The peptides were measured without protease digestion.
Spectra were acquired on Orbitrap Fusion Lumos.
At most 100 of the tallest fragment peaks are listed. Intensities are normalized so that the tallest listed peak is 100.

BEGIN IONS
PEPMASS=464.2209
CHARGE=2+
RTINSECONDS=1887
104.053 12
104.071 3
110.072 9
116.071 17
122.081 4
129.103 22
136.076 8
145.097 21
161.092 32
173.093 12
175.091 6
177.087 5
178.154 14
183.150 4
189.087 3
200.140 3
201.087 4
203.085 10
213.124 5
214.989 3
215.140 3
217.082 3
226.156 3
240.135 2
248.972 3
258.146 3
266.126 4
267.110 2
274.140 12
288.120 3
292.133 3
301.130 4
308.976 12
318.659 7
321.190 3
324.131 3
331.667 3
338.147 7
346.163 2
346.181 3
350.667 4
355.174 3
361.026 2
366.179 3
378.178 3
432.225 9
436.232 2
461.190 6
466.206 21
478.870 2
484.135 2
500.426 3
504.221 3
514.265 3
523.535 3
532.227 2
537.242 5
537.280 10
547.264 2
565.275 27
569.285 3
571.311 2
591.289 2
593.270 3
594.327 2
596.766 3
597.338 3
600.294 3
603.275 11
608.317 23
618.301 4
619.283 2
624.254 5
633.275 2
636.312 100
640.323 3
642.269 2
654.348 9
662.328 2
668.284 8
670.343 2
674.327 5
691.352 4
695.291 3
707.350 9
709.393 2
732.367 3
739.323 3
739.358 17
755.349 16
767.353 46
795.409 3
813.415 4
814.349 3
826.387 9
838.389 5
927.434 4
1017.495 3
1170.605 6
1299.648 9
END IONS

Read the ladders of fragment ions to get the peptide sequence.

Precursor neutral mass is 926.427 Da (m/z 464.2209, charge state 2+).

b ladder (N-terminus first), start = proton (1.007):
b2 201.087: +200.080 = tentatively A + E, or C + P, order unknown
b3 338.147: +137.060 = H
b4 466.206: +128.059 = Q
b5 565.275: +99.069 = V
b6 636.312: +71.037 = A
b7 767.353: +131.041 = M
b8 838.389: +71.036 = A
From the final b ion to the whole peptide (MH+ minus water): 71.03 = A

Combined: {200.080}HQVAMAA. These steps give only the mass of each gap.

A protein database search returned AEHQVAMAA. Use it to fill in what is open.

200.080: AE, 200.080 by calculation
Calculated mass 926.428 Da; observed 926.427 Da.

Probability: 99%
Explained peaks: 161.092 y2, 292.133 y3, 201.087 b2, 338.147 b3, 466.206 b4, 565.275 b5, 636.312 b6, 318.659 b6++, 767.353 b7, 838.389 b8, 547.264 b5-H2O, 618.301 b6-H2O, 619.283 b6-NH3, 173.093 a2, 537.280 a5, 608.317 a6, 739.358 a7, 927.434 precursor, 436.232 internal-HQVA, 104.053 Imm-M, 110.072 Imm-H